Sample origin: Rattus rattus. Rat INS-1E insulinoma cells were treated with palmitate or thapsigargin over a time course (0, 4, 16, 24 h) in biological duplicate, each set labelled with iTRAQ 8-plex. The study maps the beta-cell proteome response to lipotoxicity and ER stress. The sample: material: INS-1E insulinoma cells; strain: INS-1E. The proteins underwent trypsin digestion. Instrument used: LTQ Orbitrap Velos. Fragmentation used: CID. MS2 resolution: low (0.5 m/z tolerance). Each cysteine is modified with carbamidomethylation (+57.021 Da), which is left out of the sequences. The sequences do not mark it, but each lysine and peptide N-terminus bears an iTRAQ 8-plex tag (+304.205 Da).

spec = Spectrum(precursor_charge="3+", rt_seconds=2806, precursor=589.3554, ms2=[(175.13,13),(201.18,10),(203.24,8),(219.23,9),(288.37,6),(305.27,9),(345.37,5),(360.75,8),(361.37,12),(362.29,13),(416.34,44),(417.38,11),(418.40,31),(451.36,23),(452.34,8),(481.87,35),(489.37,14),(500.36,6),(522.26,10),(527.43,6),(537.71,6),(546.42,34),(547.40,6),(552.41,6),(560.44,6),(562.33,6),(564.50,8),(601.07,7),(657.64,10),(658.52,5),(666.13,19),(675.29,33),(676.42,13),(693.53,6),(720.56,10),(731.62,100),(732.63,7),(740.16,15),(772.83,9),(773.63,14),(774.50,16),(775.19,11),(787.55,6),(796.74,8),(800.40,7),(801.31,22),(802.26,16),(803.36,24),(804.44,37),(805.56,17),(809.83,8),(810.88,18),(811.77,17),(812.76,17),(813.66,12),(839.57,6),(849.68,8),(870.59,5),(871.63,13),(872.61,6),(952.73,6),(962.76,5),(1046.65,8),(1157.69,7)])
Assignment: LQEELEKLR
Confidence: 85%
Could also be: QELEELKIR - 10%
Another sequence also explains some of the peaks.
Molecular formula: C64[13C]14H136N20[15N]2O23; Theoretical neutral mass: 1765.0559 Da; Mass error: -6.5 ppm; Matched intensity: 37%; Cleavages seen: 6 of 8; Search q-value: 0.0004; Precursor neutral mass: 1765.044 Da
Peak annotations for the first candidate: y1 = 175.13, y2 = 288.37, y3++ = 360.75, y4-H2O++ = 416.34, b1 = 418.40, y5++ = 481.87, b2 or y6++ = 546.42, y8-H2O++ = 666.13, b3 or y8++ = 675.29, y3 = 720.56, b7++ = 740.16, b8++ = 796.74, b4 = 804.44, b4 iso1 = 805.56, y4 = 849.68, y5 = 962.76, b6 = 1046.65